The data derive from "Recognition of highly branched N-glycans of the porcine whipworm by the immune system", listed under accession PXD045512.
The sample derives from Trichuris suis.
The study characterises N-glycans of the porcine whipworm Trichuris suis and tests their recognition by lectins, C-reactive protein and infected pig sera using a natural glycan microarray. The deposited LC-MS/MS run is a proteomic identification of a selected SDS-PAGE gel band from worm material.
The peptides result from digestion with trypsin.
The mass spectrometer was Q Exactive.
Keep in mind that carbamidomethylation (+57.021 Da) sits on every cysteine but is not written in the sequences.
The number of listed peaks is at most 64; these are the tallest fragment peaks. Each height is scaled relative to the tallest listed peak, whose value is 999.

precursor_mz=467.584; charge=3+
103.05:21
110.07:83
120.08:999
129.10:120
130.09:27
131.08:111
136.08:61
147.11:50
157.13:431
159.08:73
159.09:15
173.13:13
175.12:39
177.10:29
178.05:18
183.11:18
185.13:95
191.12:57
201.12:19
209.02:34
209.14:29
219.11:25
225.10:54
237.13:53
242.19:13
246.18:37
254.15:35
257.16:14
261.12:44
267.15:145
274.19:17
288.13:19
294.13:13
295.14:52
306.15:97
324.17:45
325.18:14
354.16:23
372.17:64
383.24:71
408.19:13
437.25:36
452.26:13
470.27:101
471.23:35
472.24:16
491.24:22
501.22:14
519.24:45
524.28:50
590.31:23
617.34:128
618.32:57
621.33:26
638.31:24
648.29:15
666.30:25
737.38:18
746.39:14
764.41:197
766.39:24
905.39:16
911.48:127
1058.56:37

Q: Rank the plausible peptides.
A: ALSAFFFFSHVK
Estimated confidence: confident

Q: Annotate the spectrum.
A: 120.08 = imm(F), 157.13 = a(2), 764.41 = y(6), 267.15 = internal FF-CO, 617.34 = y(5), 911.48 = y(7), 129.10 = y(1)-H2O, 131.08 = internal SA-CO, 470.27 = y(4), 306.15 = internal SAF, 185.13 = b(2), 110.07 = imm(H), 159.08 = internal SA, 383.24 = y(3), 372.17 = internal FSH, 191.12 = internal AF-CO, 225.10 = internal SH, 237.13 = internal HV, 295.14 = internal FF, 147.11 = y(1), 324.17 = internal SHV, 519.24 = internal FFSH, 246.18 = y(2), 254.15 = b(3)-H2O, 209.14 = internal HV-CO, 130.09 = y(1)-NH3, 219.11 = internal AF, 766.39 = b(7)-H2O, 354.16 = internal FSH-H2O, 288.13 = internal SAF-H2O, 201.12 = internal LS, 183.11 = internal LS-H2O, 325.18 = b(4)-H2O, 452.26 = y(4)-H2O, 173.13 = internal LS-CO

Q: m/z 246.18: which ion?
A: The signal at m/z 246.18 is annotated y(2): the last 2 residues (VK), charge 1+.